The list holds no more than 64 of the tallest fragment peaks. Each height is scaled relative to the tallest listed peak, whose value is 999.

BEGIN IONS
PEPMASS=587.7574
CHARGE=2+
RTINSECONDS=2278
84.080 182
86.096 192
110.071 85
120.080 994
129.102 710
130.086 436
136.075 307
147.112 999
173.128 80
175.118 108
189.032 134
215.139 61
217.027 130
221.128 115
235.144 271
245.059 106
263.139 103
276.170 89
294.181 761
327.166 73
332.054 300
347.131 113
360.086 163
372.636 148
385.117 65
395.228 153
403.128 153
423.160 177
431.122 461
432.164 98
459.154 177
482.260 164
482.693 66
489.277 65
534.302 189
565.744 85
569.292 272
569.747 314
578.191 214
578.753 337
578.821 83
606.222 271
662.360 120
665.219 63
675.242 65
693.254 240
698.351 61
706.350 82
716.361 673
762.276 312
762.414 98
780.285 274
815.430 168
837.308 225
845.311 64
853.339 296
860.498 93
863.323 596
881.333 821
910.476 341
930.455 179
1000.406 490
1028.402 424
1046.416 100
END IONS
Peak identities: y1 at 147.112 | y2 at 294.181 | y3 at 395.228 | y4 at 482.260 | y5 at 569.292 | y6 at 716.361 | y7 at 815.430 | y8 at 930.455 | b2 at 245.059 | b3 at 360.086 | b4 at 459.154 | b5 at 606.222 | b6 at 693.254 | b7 at 780.285 | b8 at 881.333 | b9 at 1028.402 | y1-H2O at 129.102 | y1-NH3 at 130.086 | y2-H2O at 276.170 | y6-H2O at 698.351 | b6-H2O at 675.242 | b7-H2O at 762.276 | b8-H2O at 863.323 | a8 at 853.339 | a9 at 1000.406 | parent-H2O++ at 578.753 | K-NH3 immonium at 84.080 | F immonium at 120.080
Leading candidate: M[Oxidation]D[Dehydrated]DVFSSTFK 0.90
Chemical formula: C52H75N11O18S | Calculated mass: 1173.5012 Da | Neutral mass: 1173.500 Da

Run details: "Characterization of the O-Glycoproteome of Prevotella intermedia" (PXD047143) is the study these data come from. Organism: Prevotella intermedia ATCC 25611 = DSM 20706. Conditions of this sample: strain: ATCC 25611. Digestion was done with trypsin. The data come from Orbitrap Fusion Lumos.